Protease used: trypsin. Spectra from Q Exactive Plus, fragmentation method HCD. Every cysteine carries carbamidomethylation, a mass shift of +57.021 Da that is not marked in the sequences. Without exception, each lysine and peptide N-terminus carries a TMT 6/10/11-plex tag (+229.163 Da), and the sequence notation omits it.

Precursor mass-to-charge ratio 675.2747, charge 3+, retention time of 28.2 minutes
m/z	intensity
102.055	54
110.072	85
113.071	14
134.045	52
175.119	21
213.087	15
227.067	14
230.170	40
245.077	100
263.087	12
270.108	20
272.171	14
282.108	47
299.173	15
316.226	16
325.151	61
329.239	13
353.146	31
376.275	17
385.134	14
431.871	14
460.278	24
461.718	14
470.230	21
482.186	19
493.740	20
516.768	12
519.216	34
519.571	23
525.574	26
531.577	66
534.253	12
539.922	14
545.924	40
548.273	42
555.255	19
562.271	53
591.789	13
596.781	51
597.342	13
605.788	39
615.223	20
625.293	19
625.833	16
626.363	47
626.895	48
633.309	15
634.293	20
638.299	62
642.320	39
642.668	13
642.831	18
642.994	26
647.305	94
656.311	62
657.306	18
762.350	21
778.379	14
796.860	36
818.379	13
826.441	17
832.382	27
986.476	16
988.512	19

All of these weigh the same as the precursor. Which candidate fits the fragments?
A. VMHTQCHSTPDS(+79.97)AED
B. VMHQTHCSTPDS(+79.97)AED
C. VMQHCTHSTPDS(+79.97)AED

Option A.

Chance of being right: 0.90
Also possible: VMHTQCHST(+79.97)PDSAED [0.05]
Matched peaks (best match): y2-H2O at 245.077, b9-H2O++ at 647.305, imm. H at 110.072, b9++ at 656.311, imm. E at 102.055, b7++ at 562.271, y1 at 134.045, b8-H2O++ at 596.781, cleaved tag at 230.170, b8++ at 605.788, b12-H3PO4++ at 796.860, b13-H3PO4++ at 832.382, b2 at 460.278, b11++ at 762.350, y6-H3PO4 at 615.223, b6++ at 493.740, b5 at 826.441, b6 at 986.476, PD internal at 213.087, b3++ at 299.173, b3 at 597.342, b1 at 329.239, y2 at 263.087